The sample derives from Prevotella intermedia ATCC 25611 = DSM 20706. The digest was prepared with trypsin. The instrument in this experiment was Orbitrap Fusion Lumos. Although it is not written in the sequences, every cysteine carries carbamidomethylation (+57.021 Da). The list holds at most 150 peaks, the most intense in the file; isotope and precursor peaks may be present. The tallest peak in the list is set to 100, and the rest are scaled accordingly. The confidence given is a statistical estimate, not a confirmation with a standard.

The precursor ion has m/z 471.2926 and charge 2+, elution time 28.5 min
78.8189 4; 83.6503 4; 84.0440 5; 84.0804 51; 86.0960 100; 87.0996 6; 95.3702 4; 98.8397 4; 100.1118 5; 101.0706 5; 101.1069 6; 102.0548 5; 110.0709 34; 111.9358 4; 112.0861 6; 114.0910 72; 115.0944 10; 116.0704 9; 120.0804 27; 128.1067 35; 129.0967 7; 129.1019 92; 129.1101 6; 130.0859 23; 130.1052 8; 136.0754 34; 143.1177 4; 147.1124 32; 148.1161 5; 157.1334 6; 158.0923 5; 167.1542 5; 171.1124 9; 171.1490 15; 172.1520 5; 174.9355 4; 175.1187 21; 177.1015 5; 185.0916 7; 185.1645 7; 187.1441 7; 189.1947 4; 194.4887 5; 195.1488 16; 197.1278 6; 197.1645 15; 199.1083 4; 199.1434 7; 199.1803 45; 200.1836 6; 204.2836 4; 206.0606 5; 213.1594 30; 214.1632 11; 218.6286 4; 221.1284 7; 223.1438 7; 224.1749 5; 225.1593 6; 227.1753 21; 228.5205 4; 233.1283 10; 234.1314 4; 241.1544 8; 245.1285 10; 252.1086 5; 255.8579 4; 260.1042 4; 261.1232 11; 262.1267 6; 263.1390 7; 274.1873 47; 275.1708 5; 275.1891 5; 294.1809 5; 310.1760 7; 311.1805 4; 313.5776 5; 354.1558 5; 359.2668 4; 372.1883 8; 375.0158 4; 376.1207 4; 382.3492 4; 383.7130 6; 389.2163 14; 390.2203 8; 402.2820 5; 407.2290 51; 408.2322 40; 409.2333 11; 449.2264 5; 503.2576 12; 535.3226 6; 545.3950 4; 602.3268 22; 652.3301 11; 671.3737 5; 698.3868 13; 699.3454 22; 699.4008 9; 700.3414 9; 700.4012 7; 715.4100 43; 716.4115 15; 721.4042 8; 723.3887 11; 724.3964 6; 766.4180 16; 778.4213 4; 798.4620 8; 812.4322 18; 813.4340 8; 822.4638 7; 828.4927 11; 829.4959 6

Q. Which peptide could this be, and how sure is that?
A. ILLVNNGAK, 99%

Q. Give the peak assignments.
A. K-NH3 immonium = 84.0804 | L/I immonium = 86.0960 | L/I immonium isotope = 87.0996 | K immonium = 101.1069 | y_1-H2O = 129.1019 | y_1-NH3 = 130.0859 | y_1-H2O isotope = 130.1052 | y_1 = 147.1124 | y_1 isotope = 148.1161 | a_2 = 199.1803 | a_2 isotope = 200.1836 | b_2 = 227.1753 | y_3 = 275.1708 | y_4-NH3 = 372.1883 | y_4 = 389.2163 | y_4 isotope = 390.2203 | y_5 = 503.2576 | y_6 = 602.3268 | y_7-NH3 = 698.3868 | y_7 = 715.4100 | y_7 isotope = 716.4115 | y_8 = 828.4927 | y_8 isotope = 829.4959

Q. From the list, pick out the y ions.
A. y1, y3, y4, y5, y6, y7 and y8.